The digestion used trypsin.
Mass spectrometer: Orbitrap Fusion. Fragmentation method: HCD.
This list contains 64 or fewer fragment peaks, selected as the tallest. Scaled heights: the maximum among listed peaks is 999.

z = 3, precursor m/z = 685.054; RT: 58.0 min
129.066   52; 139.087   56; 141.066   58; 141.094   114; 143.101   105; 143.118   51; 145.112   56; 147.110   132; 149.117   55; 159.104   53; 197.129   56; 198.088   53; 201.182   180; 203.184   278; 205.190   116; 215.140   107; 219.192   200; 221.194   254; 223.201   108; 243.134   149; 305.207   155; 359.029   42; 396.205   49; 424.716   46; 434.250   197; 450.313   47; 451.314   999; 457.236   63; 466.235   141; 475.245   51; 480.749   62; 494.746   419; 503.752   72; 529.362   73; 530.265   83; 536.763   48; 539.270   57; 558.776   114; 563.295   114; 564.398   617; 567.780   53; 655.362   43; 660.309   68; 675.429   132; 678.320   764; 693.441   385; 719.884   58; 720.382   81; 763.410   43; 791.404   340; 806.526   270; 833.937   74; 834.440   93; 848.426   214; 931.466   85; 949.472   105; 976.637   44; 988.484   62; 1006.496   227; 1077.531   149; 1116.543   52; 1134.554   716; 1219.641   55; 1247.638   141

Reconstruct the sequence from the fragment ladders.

The precursor at m/z 685.054 with charge 3+ has a neutral mass of 2052.140 Da.

Here is the y series, read from the C-terminus and starting from water plus a proton (19.018):
y1 451.314: +432.296 = K(+304.21)
y2 564.398: +113.084 = L/I
y3 693.441: +129.043 = E
y4 806.526: +113.085 = L/I
y6 976.637: +170.111 = a gap that fits A + V, or G + L/I (order open)
MH+ exceeds the last y ion by 1076.51, corresponding to a gap that this step does not resolve

The b-ion series, read from the N-terminus, with a start of 1.007 (one proton):
b1 434.250: +433.243 = E with the terminal +304.21
b2 563.295: +129.045 = E
b3 678.320: +115.025 = D
b4 791.404: +113.084 = L/I
b5 848.426: +57.022 = G
b6 949.472: +101.046 = T
b7 1006.496: +57.024 = G
b8 1077.531: +71.035 = A
b9 1134.554: +57.023 = G
b10 1247.638: +113.084 = L/I

Sequence matched: [iTRAQ8plex]-EEDIGTGAGLLEIK[iTRAQ8plex] (theoretical mass 2052.156 Da). These steps cannot tell L from I.

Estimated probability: 99%
Fragment assignments: 129.066 = GA internal; 215.140 = LE-CO internal; 243.134 = LE internal; 434.250 = b1; 451.314 = y1; 563.295 = b2; 564.398 = y2; 660.309 = b3-H2O; 675.429 = y3-H2O; 678.320 = b3; 693.441 = y3; 763.410 = a4; 791.404 = b4; 806.526 = y4; 848.426 = b5; 931.466 = b6-H2O; 949.472 = b6; 976.637 = y6; 988.484 = b7-H2O; 1006.496 = b7; 1077.531 = b8; 1116.543 = b9-H2O; 1134.554 = b9; 1219.641 = a10; 1247.638 = b10